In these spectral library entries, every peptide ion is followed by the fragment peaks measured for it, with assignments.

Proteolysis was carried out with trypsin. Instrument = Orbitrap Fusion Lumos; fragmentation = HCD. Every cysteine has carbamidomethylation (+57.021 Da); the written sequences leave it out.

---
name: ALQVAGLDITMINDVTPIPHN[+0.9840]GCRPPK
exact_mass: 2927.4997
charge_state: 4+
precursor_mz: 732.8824
peak_list:
  - {mz: 120.08, y: 29}
  - {mz: 129.10, y: 26, ion: "y_1-H2O+"}
  - {mz: 136.08, y: 31}
  - {mz: 143.12, y: 18}
  - {mz: 147.11, y: 21, ion: "y_1+"}
  - {mz: 157.13, y: 47, ion: "a_2+"}
  - {mz: 171.11, y: 32, ion: "y_3++"}
  - {mz: 173.45, y: 17}
  - {mz: 175.12, y: 12}
  - {mz: 185.13, y: 31, ion: "b_2+"}
  - {mz: 201.12, y: 13, ion: "int VT"}
  - {mz: 217.14, y: 12}
  - {mz: 221.13, y: 22}
  - {mz: 228.13, y: 24, ion: "int QV"}
  - {mz: 245.16, y: 12}
  - {mz: 254.15, y: 13}
  - {mz: 313.19, y: 41, ion: "b_3+"}
  - {mz: 356.19, y: 16, ion: "int QVAG"}
  - {mz: 412.26, y: 19, ion: "b_4+"}
  - {mz: 471.22, y: 12}
  - {mz: 483.29, y: 14, ion: "b_5+"}
  - {mz: 530.33, y: 12}
  - {mz: 532.26, y: 42, ion: "y_9++"}
  - {mz: 602.26, y: 13}
  - {mz: 637.33, y: 40, ion: "y_11++"}
  - {mz: 654.40, y: 15}
  - {mz: 686.36, y: 15}
  - {mz: 687.85, y: 52, ion: "y_12++"}
  - {mz: 714.37, y: 23, ion: "y_6+"}
  - {mz: 737.39, y: 22, ion: "y_13++"}
  - {mz: 743.88, y: 44}
  - {mz: 760.44, y: 20}
  - {mz: 768.42, y: 13, ion: "b_8+"}
  - {mz: 788.96, y: 16}
  - {mz: 789.46, y: 20}
  - {mz: 794.90, y: 37, ion: "y_14++"}
  - {mz: 800.42, y: 48}
  - {mz: 829.40, y: 18, ion: "y_7+"}
  - {mz: 843.41, y: 15, ion: "y_15-NH3++"}
  - {mz: 851.92, y: 79, ion: "y_15++"}
  - {mz: 865.95, y: 25}
  - {mz: 867.77, y: 16}
  - {mz: 873.45, y: 18}
  - {mz: 881.51, y: 13, ion: "b_9+"}
  - {mz: 885.94, y: 15}
  - {mz: 902.44, y: 47}
  - {mz: 908.46, y: 35, ion: "y_16++"}
  - {mz: 912.49, y: 20}
  - {mz: 923.46, y: 48}
  - {mz: 964.55, y: 19, ion: "b_10-H2O+"}
  - {mz: 973.98, y: 17, ion: "y_17++"}
  - {mz: 982.56, y: 18, ion: "b_10+"}
  - {mz: 1005.54, y: 13}
  - {mz: 1015.52, y: 20}
  - {mz: 1016.00, y: 40, ion: "y_18-NH3++"}
  - {mz: 1024.51, y: 18, ion: "y_18++"}
  - {mz: 1025.01, y: 25, ion: "y_18++ isotope"}
  - {mz: 1036.00, y: 18}
  - {mz: 1044.51, y: 100}
  - {mz: 1063.51, y: 34, ion: "y_9+"}
  - {mz: 1143.58, y: 17}
  - {mz: 1212.50, y: 12}
  - {mz: 1272.62, y: 23}
  - {mz: 1273.63, y: 25}
Assignment confidence: firm

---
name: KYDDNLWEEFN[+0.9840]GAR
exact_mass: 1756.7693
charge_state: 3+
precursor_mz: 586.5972
peak_list:
  - {mz: 102.06, y: 3, ion: "immonium E"}
  - {mz: 110.07, y: 2}
  - {mz: 120.08, y: 16, ion: "immonium F"}
  - {mz: 129.10, y: 9}
  - {mz: 130.07, y: 5}
  - {mz: 136.08, y: 8, ion: "immonium Y"}
  - {mz: 143.12, y: 3}
  - {mz: 144.08, y: 2}
  - {mz: 147.11, y: 4}
  - {mz: 157.13, y: 2}
  - {mz: 158.09, y: 3, ion: "y_1-NH3+"}
  - {mz: 159.09, y: 22, ion: "immonium W"}
  - {mz: 172.07, y: 7}
  - {mz: 173.13, y: 2}
  - {mz: 175.12, y: 4, ion: "y_1+"}
  - {mz: 185.17, y: 69}
  - {mz: 187.09, y: 4}
  - {mz: 199.18, y: 3}
  - {mz: 201.12, y: 6}
  - {mz: 213.16, y: 20}
  - {mz: 215.14, y: 2}
  - {mz: 229.12, y: 5}
  - {mz: 234.12, y: 3}
  - {mz: 234.15, y: 4}
  - {mz: 246.12, y: 2}
  - {mz: 274.12, y: 2}
  - {mz: 285.16, y: 11}
  - {mz: 302.11, y: 4}
  - {mz: 303.18, y: 7, ion: "y_3+"}
  - {mz: 328.19, y: 23}
  - {mz: 342.20, y: 6}
  - {mz: 413.28, y: 4}
  - {mz: 418.21, y: 12, ion: "y_4+"}
  - {mz: 441.27, y: 7}
  - {mz: 471.25, y: 2}
  - {mz: 494.26, y: 31}
  - {mz: 503.29, y: 2}
  - {mz: 565.28, y: 9, ion: "y_5+"}
  - {mz: 589.31, y: 2}
  - {mz: 605.30, y: 7}
  - {mz: 616.37, y: 4}
  - {mz: 619.24, y: 2, ion: "b_5-NH3+"}
  - {mz: 623.31, y: 14}
  - {mz: 636.26, y: 2, ion: "b_5+"}
  - {mz: 647.37, y: 5}
  - {mz: 694.32, y: 9, ion: "y_6+"}
  - {mz: 729.45, y: 5}
  - {mz: 732.32, y: 3, ion: "b_6-NH3+"}
  - {mz: 736.39, y: 24}
  - {mz: 749.35, y: 11, ion: "b_6+"}
  - {mz: 752.89, y: 4}
  - {mz: 757.40, y: 9}
  - {mz: 760.46, y: 2}
  - {mz: 823.36, y: 11, ion: "y_7+"}
  - {mz: 828.44, y: 3}
  - {mz: 849.47, y: 15}
  - {mz: 873.54, y: 3}
  - {mz: 892.52, y: 21}
  - {mz: 902.49, y: 4}
  - {mz: 928.46, y: 2}
  - {mz: 935.42, y: 3, ion: "b_7+"}
  - {mz: 946.49, y: 2}
  - {mz: 964.50, y: 100}
  - {mz: 1077.59, y: 7}
Assignment confidence: firm

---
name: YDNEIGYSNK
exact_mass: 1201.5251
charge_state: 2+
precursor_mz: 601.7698
peak_list:
  - {mz: 86.10, y: 6, ion: "immonium L/I"}
  - {mz: 87.06, y: 4, ion: "immonium N"}
  - {mz: 119.05, y: 2}
  - {mz: 129.10, y: 14, ion: "y_1-H2O+"}
  - {mz: 130.05, y: 4}
  - {mz: 130.09, y: 2, ion: "y_1-NH3+"}
  - {mz: 136.08, y: 100, ion: "immonium Y"}
  - {mz: 147.08, y: 10}
  - {mz: 147.11, y: 6, ion: "y_1+"}
  - {mz: 185.17, y: 11}
  - {mz: 187.14, y: 2}
  - {mz: 193.10, y: 2}
  - {mz: 207.11, y: 5}
  - {mz: 213.16, y: 4}
  - {mz: 216.10, y: 5, ion: "int NE-CO"}
  - {mz: 226.08, y: 5, ion: "int NE-H2O"}
  - {mz: 226.12, y: 3}
  - {mz: 230.08, y: 3, ion: "int DN"}
  - {mz: 233.09, y: 14}
  - {mz: 244.09, y: 13, ion: "int NE"}
  - {mz: 244.13, y: 3, ion: "y_2-NH3+"}
  - {mz: 251.10, y: 24, ion: "a_2+"}
  - {mz: 261.16, y: 9, ion: "y_2+"}
  - {mz: 276.17, y: 9}
  - {mz: 279.10, y: 27, ion: "b_2+"}
  - {mz: 313.15, y: 3}
  - {mz: 331.16, y: 3, ion: "y_3-NH3+"}
  - {mz: 343.20, y: 3}
  - {mz: 348.19, y: 21, ion: "y_3+"}
  - {mz: 357.18, y: 4, ion: "int NEI"}
  - {mz: 359.12, y: 5, ion: "int DNE"}
  - {mz: 393.14, y: 10, ion: "b_3+"}
  - {mz: 427.18, y: 2}
  - {mz: 459.15, y: 2}
  - {mz: 477.16, y: 3}
  - {mz: 487.15, y: 2}
  - {mz: 494.19, y: 6, ion: "a_4+"}
  - {mz: 504.18, y: 2, ion: "b_4-H2O+"}
  - {mz: 505.16, y: 4, ion: "b_4-NH3+"}
  - {mz: 511.25, y: 8, ion: "y_4+"}
  - {mz: 522.19, y: 15, ion: "b_4+"}
  - {mz: 533.24, y: 2}
  - {mz: 568.28, y: 55, ion: "y_5+"}
  - {mz: 572.24, y: 2}
  - {mz: 590.25, y: 5}
  - {mz: 590.80, y: 3}
  - {mz: 591.29, y: 4}
  - {mz: 593.26, y: 2, ion: "prec-NH3++"}
  - {mz: 599.80, y: 2}
  - {mz: 603.82, y: 2}
  - {mz: 607.28, y: 2, ion: "a_5+"}
  - {mz: 635.27, y: 2, ion: "b_5+"}
  - {mz: 649.30, y: 3}
  - {mz: 666.36, y: 2}
  - {mz: 681.36, y: 28, ion: "y_6+"}
  - {mz: 792.39, y: 2, ion: "y_7-H2O+"}
  - {mz: 810.40, y: 8, ion: "y_7+"}
  - {mz: 881.40, y: 2}
  - {mz: 907.42, y: 3, ion: "y_8-NH3+"}
  - {mz: 924.45, y: 19, ion: "y_8+"}
  - {mz: 991.49, y: 2}
  - {mz: 1022.45, y: 3, ion: "y_9-NH3+"}
  - {mz: 1039.47, y: 11, ion: "y_9+"}
  - {mz: 1050.44, y: 2}
Assignment confidence: firm

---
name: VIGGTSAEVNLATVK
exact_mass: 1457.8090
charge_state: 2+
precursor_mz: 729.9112
peak_list:
  - {mz: 101.07, y: 9}
  - {mz: 102.06, y: 7, ion: "immonium E"}
  - {mz: 110.07, y: 19}
  - {mz: 120.08, y: 25}
  - {mz: 126.09, y: 9}
  - {mz: 129.10, y: 62, ion: "y_1-H2O+"}
  - {mz: 130.09, y: 15, ion: "y_1-NH3+"}
  - {mz: 136.08, y: 73}
  - {mz: 143.12, y: 30}
  - {mz: 147.11, y: 25, ion: "y_1+"}
  - {mz: 157.13, y: 19}
  - {mz: 159.08, y: 7}
  - {mz: 159.09, y: 8}
  - {mz: 171.11, y: 14}
  - {mz: 173.13, y: 19}
  - {mz: 175.12, y: 24}
  - {mz: 185.13, y: 9}
  - {mz: 185.17, y: 100, ion: "a_2+"}
  - {mz: 187.14, y: 7}
  - {mz: 197.13, y: 8}
  - {mz: 199.18, y: 12}
  - {mz: 201.12, y: 12}
  - {mz: 213.16, y: 31, ion: "b_2+"}
  - {mz: 215.14, y: 7}
  - {mz: 216.10, y: 8, ion: "int GGT"}
  - {mz: 218.15, y: 7}
  - {mz: 226.12, y: 9}
  - {mz: 227.18, y: 6}
  - {mz: 228.14, y: 8, ion: "int IGG"}
  - {mz: 235.15, y: 8}
  - {mz: 242.15, y: 10}
  - {mz: 249.16, y: 8}
  - {mz: 258.11, y: 8}
  - {mz: 262.09, y: 9}
  - {mz: 270.18, y: 6, ion: "b_3+"}
  - {mz: 278.12, y: 8}
  - {mz: 311.17, y: 6}
  - {mz: 347.23, y: 8, ion: "y_3+"}
  - {mz: 358.17, y: 6}
  - {mz: 387.20, y: 8}
  - {mz: 391.24, y: 6}
  - {mz: 418.27, y: 8, ion: "y_4+"}
  - {mz: 574.30, y: 8}
  - {mz: 645.40, y: 10, ion: "y_6+"}
  - {mz: 687.38, y: 7}
  - {mz: 699.44, y: 12}
  - {mz: 744.47, y: 13, ion: "y_7+"}
  - {mz: 745.39, y: 8}
  - {mz: 758.42, y: 9}
  - {mz: 848.47, y: 7}
  - {mz: 858.47, y: 9}
  - {mz: 873.51, y: 17, ion: "y_8+"}
  - {mz: 875.45, y: 8}
  - {mz: 920.47, y: 7}
  - {mz: 944.55, y: 15, ion: "y_9+"}
  - {mz: 995.54, y: 7}
  - {mz: 996.54, y: 9}
  - {mz: 1008.55, y: 7}
  - {mz: 1031.58, y: 16, ion: "y_10+"}
  - {mz: 1035.53, y: 13}
  - {mz: 1066.54, y: 7}
  - {mz: 1078.56, y: 7}
  - {mz: 1228.66, y: 6, ion: "y_13-H2O+"}
  - {mz: 1246.67, y: 32, ion: "y_13+"}
Assignment confidence: firm

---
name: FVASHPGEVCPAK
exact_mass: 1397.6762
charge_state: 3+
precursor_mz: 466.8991
peak_list:
  - {mz: 102.06, y: 3, ion: "immonium E"}
  - {mz: 110.07, y: 23, ion: "immonium H"}
  - {mz: 112.05, y: 20}
  - {mz: 117.08, y: 3}
  - {mz: 120.08, y: 64, ion: "immonium F"}
  - {mz: 129.10, y: 100, ion: "y_1-H2O+"}
  - {mz: 130.09, y: 6, ion: "y_1-NH3+"}
  - {mz: 136.06, y: 39}
  - {mz: 136.08, y: 8}
  - {mz: 143.12, y: 5}
  - {mz: 147.11, y: 10, ion: "y_1+"}
  - {mz: 152.06, y: 6}
  - {mz: 157.06, y: 3}
  - {mz: 157.13, y: 3}
  - {mz: 171.11, y: 3}
  - {mz: 175.12, y: 6}
  - {mz: 185.17, y: 6}
  - {mz: 186.12, y: 4}
  - {mz: 192.08, y: 8}
  - {mz: 202.08, y: 9}
  - {mz: 204.14, y: 5}
  - {mz: 216.09, y: 17}
  - {mz: 219.15, y: 33, ion: "a_2+"}
  - {mz: 225.10, y: 5}
  - {mz: 231.15, y: 5}
  - {mz: 247.15, y: 4, ion: "b_2+"}
  - {mz: 260.12, y: 4}
  - {mz: 270.15, y: 3}
  - {mz: 276.17, y: 15}
  - {mz: 278.13, y: 7, ion: "int ASH-H2O"}
  - {mz: 284.13, y: 4, ion: "int PGE"}
  - {mz: 296.14, y: 11, ion: "int ASH"}
  - {mz: 315.20, y: 7, ion: "y_3+"}
  - {mz: 329.18, y: 9}
  - {mz: 332.08, y: 6}
  - {mz: 341.15, y: 3}
  - {mz: 374.24, y: 5}
  - {mz: 378.18, y: 3}
  - {mz: 393.23, y: 3}
  - {mz: 426.24, y: 4}
  - {mz: 429.21, y: 5, ion: "y_8++"}
  - {mz: 450.21, y: 3}
  - {mz: 454.23, y: 5}
  - {mz: 475.23, y: 3, ion: "y_4+"}
  - {mz: 488.74, y: 3, ion: "y_9-H2O++"}
  - {mz: 489.27, y: 3}
  - {mz: 492.07, y: 3}
  - {mz: 493.73, y: 10}
  - {mz: 497.74, y: 6, ion: "y_9++"}
  - {mz: 541.26, y: 7, ion: "y_10++"}
  - {mz: 543.23, y: 3, ion: "int PGEVC"}
  - {mz: 544.25, y: 11}
  - {mz: 562.29, y: 5}
  - {mz: 576.78, y: 15, ion: "y_11++"}
  - {mz: 600.79, y: 3}
  - {mz: 618.30, y: 3}
  - {mz: 626.31, y: 6, ion: "y_12++"}
  - {mz: 629.33, y: 6}
  - {mz: 639.35, y: 3}
  - {mz: 657.36, y: 78}
  - {mz: 724.33, y: 6}
  - {mz: 760.37, y: 4, ion: "y_7+"}
  - {mz: 788.39, y: 3}
  - {mz: 857.42, y: 32, ion: "y_8+"}
Assignment confidence: firm